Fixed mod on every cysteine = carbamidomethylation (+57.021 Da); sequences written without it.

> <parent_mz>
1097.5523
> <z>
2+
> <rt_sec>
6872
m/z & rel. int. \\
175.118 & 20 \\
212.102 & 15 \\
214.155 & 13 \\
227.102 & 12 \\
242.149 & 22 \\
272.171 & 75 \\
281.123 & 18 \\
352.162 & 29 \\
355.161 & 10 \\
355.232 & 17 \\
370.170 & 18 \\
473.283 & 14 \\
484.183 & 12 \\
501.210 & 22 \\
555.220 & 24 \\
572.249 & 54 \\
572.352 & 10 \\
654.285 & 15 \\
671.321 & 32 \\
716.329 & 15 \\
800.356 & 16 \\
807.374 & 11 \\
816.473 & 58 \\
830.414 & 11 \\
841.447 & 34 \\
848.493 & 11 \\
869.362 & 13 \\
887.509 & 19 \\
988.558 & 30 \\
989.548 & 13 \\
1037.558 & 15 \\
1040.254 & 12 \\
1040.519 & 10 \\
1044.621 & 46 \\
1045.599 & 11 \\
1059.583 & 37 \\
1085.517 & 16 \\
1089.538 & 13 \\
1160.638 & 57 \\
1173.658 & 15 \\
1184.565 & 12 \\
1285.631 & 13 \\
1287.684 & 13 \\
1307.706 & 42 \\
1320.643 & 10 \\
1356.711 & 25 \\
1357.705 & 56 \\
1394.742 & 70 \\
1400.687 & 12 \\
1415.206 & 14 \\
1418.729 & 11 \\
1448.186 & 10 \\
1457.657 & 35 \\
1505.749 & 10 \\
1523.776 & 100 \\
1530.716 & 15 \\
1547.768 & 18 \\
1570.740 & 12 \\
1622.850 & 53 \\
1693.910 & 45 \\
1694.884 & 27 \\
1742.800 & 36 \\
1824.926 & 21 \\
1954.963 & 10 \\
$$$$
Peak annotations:
| m/z | ion |
|---|---|
| 175.118 | y1 +R |
| 473.283 | y4 +QIG |
| 572.352 | y5 +V |
| 816.473 | y7 +PF |
| 887.509 | y8 +A |
| 988.558 | y9 +T |
| 1059.583 | y10 +A |
| 1160.638 | y11 +T |
| 1307.706 | y12 +F |
| 1394.742 | y13 +S |
| 1523.776 | y14 +E |
| 1622.850 | y15 +V |
| 1693.910 | y16 +A |
| 1824.926 | y17 +M |
| 1040.519 | y20++ +PSA |
| 212.102 | b2 +NP |
| 370.170 | b4 +SA |
| 501.210 | b5 +M |
| 572.249 | b6 +A |
| 671.321 | b7 +V |
| 800.356 | b8 +E |
| 1505.749 | y14-H2O |
| 281.123 | b3-H2O |
| 352.162 | b4-H2O |
| 484.183 | b5-NH3 |
| 555.220 | b6-NH3 |
| 654.285 | b7-NH3 |
| 1457.657 | b15-H2O |
| 214.155 | int. QI-CO |
| 242.149 | int. QI |
Assignment: NPSAMAVESFTATAPFVQIGR 99%
Chemical formula: C97H152N26O30S
Error: +0.6 ppm
Share of listed intensity explained: 59%
Species: Cricetulus griseus
Neutral mass: 2193.090 Da

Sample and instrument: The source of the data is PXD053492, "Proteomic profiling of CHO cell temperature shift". Taxonomy: Cricetulus griseus. Cells were lysed in RIPA buffer with sonication, then digested with trypsin by semi-automated SP3. Peptides were separated by nano C18 reversed-phase LC with a 150 min gradient and analysed by Orbitrap DDA (top 20 HCD) in positive mode. Cleavage enzyme: trypsin. Which instrument and fragmentation? Orbitrap Eclipse and HCD.